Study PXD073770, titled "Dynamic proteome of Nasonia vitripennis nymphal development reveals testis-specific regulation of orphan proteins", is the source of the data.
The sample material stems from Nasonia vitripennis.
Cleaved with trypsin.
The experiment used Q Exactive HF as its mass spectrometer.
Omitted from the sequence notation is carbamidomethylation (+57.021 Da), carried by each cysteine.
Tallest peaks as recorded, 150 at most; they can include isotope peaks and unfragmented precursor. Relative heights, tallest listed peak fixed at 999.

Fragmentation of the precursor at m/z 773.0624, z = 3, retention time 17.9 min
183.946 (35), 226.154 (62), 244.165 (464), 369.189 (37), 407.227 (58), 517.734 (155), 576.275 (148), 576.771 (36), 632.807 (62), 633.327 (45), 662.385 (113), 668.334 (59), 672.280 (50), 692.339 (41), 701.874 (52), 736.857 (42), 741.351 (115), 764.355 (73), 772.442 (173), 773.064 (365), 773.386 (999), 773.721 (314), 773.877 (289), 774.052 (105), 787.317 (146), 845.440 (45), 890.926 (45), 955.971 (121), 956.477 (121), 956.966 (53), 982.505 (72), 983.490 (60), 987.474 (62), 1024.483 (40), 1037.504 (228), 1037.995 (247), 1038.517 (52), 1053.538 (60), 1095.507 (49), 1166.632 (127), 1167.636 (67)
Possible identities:
1) RPDTSDDKHVIAHHSTIYPK [highly likely, 90%]
Elemental formula: C101H157N31O32 | Calculated monoisotopic mass: 2316.1611 Da | Bonds covered: 10 of 19 | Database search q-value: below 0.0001
Assigned peaks:
* 226.154 = y2-H2O
* 244.165 = y2
* 369.189 = b3
* 407.227 = y3
* 517.734 = b9-H2O++
* 576.275 = b10++
* 632.807 = b11++
* 668.334 = b12++
* 672.280 = b6
* 701.874 = y12++
* 736.857 = b13++
* 787.317 = b7
* 845.440 = y7
* 890.926 = b16-NH3++
* 955.971 = b17++
* 956.477 = b17++ 13C
* 982.505 = y8
* 1037.504 = b18++
* 1053.538 = y9
* 1166.632 = y10
* 1167.636 = y10 13C